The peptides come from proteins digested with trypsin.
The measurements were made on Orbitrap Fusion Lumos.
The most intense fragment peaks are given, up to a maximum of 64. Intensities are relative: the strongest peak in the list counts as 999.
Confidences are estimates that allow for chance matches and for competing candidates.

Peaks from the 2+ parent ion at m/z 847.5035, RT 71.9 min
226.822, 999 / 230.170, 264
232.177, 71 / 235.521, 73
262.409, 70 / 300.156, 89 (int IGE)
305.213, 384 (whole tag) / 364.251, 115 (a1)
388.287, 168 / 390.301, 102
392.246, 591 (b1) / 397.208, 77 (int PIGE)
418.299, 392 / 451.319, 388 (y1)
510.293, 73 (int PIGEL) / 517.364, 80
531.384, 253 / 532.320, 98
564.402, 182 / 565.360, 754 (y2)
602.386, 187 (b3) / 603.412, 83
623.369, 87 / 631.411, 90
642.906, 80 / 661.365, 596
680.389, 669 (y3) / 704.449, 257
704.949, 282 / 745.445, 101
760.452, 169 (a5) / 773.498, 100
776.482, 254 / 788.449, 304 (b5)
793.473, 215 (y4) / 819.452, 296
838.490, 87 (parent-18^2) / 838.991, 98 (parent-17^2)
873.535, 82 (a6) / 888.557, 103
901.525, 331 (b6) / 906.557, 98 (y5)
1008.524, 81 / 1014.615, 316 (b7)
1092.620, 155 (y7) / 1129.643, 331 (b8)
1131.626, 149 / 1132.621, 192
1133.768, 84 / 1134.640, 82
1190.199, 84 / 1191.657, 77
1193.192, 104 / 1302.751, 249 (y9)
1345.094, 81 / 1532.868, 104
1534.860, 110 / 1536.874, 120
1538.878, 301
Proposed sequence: (tmtpro)-SPIGELIN(deam)NK(tmtpro)
Confidence: 99%
Alternatives: none found
Chemical formula: C63[13C]14H130N14[15N]4O23
Calculated monoisotopic mass: 1692.9907 Da
Explained intensity: 46%
Bonds covered: 7 of 9
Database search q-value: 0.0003
Measured neutral mass: 1692.992 Da